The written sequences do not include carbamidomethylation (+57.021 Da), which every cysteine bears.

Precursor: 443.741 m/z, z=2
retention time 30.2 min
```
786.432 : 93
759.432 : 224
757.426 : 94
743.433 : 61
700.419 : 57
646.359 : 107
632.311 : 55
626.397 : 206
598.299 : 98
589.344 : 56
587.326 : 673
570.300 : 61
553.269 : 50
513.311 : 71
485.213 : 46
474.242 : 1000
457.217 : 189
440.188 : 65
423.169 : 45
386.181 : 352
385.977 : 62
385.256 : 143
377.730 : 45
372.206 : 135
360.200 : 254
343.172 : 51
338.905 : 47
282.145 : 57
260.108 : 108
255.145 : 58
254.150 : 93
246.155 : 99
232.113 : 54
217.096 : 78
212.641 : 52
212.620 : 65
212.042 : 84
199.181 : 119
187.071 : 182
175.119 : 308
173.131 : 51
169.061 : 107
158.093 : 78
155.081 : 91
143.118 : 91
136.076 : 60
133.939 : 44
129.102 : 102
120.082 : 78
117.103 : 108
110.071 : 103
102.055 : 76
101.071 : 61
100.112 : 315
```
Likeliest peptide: EGLLNNAR
Confidence: near certain, 99%
Lower-ranked matches: none close
PTMs: none | Molecular formula: C36H63N13O13 | Bonds covered: 7 of 7 | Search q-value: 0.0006 | Residues whose order the peaks leave open: none
Explained peaks:
- 175.119: y1
- 246.155: y2
- 360.200: y3
- 474.242: y4
- 587.326: y5
- 700.419: y6
- 757.426: y7
- 187.071: b2
- 158.093: y1-NH3
- 343.172: y3-NH3
- 457.217: y4-NH3
- 570.300: y5-NH3
- 169.061: b2-H2O
- 282.145: b3-H2O
- 102.055: a1

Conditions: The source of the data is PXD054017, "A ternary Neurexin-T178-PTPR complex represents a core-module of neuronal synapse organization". Species in the dataset: Mus musculus and Rattus norvegicus. Conditions of this sample: genotype: T178B knockdown (shRNA); treatment: affinity purification with anti-PTPRS; method: Q Exactive HF-X, HCD top25. Protease used: trypsin.